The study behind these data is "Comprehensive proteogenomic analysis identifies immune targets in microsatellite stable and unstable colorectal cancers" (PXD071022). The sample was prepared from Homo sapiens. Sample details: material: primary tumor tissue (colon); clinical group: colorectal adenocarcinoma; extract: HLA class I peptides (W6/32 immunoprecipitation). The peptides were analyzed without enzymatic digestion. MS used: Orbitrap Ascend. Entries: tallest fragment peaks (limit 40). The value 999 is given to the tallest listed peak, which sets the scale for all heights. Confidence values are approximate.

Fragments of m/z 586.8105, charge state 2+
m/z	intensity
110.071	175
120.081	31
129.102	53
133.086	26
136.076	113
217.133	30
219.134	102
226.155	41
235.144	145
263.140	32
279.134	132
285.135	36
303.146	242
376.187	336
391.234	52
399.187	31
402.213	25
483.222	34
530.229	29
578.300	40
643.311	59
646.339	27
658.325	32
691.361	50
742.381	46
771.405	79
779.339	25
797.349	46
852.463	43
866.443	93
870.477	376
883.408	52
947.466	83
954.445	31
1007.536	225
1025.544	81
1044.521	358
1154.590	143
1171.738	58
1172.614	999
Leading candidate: KPSDVMLVHF
Assignment confidence: 0.99
Formula: C54H85N13O14S; Precursor error: +0.4 ppm; Backbone bonds with an ion: 7 of 9; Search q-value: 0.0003; Species: Homo sapiens; Measured neutral mass: 1171.606 Da; Order taken from the database: S3-V5
Fragment assignments:
110.071	175	immonium H
120.081	31	immonium F
129.102	53	n/a
133.086	26	n/a
136.076	113	n/a
217.133	30	n/a
219.134	102	n/a
226.155	41	b2
235.144	145	n/a
263.140	32	n/a
279.134	132	n/a
285.135	36	y2-H2O
303.146	242	y2
376.187	336	n/a
391.234	52	n/a
399.187	31	int(PSDV)
402.213	25	y3
483.222	34	n/a
530.229	29	int(PSDVM)
578.300	40	p-NH3^2+
643.311	59	int(PSDVML)
646.339	27	y5
658.325	32	b6
691.361	50	n/a
742.381	46	n/a
771.405	79	b7
779.339	25	n/a
797.349	46	n/a
852.463	43	b8-H2O
866.443	93	n/a
870.477	376	b8
883.408	52	n/a
947.466	83	y8
954.445	31	n/a
1007.536	225	b9
1025.544	81	n/a
1044.521	358	y9
1154.590	143	n/a
1171.738	58	n/a
1172.614	999	p